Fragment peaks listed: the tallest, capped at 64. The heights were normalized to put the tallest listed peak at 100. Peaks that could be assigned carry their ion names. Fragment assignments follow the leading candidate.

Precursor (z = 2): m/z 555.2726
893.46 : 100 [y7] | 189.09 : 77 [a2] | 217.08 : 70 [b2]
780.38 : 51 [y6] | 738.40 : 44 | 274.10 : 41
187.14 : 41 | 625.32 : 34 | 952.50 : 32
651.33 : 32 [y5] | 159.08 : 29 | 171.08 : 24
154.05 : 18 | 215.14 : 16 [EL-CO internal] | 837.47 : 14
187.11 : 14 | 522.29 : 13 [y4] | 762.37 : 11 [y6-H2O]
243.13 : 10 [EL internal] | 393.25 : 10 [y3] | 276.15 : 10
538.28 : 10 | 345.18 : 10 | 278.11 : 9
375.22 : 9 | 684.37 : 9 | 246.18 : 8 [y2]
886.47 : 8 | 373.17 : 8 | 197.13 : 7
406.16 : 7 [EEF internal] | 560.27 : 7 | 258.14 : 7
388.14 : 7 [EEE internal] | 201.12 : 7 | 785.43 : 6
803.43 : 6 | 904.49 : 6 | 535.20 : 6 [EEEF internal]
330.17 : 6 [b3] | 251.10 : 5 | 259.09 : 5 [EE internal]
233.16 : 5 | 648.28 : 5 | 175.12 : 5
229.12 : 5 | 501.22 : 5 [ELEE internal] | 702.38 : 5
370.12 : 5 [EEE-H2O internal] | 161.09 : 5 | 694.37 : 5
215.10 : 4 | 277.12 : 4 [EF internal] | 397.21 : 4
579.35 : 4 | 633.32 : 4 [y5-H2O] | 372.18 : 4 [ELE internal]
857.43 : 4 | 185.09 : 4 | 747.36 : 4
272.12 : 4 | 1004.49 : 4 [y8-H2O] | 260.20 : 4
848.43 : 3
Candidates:
  SELEEEFVK	99%
Modified residues: none
Formula: C49H76N10O19
Error: +1.6 ppm
Intensity explained: 48%
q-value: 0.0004
Precursor neutral mass: 1108.531 Da
Stretches of unproven order: S1-E2, V8-K9
Probably co-isolated: SADVISYVEK [z=2] - b2 159.08, b3 274.10, y2 276.15, b4 373.17, y3 375.22, y4 538.28, y5 625.32, y6 738.40, y7 837.47, y8 952.50

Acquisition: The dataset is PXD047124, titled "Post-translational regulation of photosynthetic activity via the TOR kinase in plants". The sample comes from Nicotiana benthamiana. Conditions of this sample: material: leaf; treatment: biotin labelling; extract: streptavidin enrichment of biotinylated proteins. Digestion enzyme: trypsin. MS2 spectra: HCD, acquired on Q Exactive.